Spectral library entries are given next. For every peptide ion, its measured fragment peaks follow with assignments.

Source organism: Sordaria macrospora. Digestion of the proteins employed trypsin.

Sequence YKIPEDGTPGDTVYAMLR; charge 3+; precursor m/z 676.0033
155.082 3 int PG
173.128 6 int TV-CO
175.119 11 y1
199.108 3 int TP
201.124 3 int TV
227.102 5 int PE
270.109 16 int PGD
270.182 5
288.203 2 y2
292.165 14 b2
342.130 8 int PED
353.146 8
371.155 5 int DGTP
387.241 2 b3-H2O
405.249 15 b3
419.246 12 y3
482.189 9
490.280 30 y4
500.201 9 int PEDGT
553.277 4 y10-NH3^2+
562.285 6
653.345 100 y5
678.342 2
746.360 2
752.416 22 y6
769.370 2
791.356 4
853.468 21 y7
870.335 2
886.423 8 b8-H2O
904.447 10 b8
968.482 9 y8
1025.503 19 y9
1104.542 5 y10-H2O
1122.559 47 y10
1173.542 3 b11
1238.608 2
1256.577 3 b12-H2O
1257.570 3 b12-NH3
1275.586 4
Confidence in the match: almost certain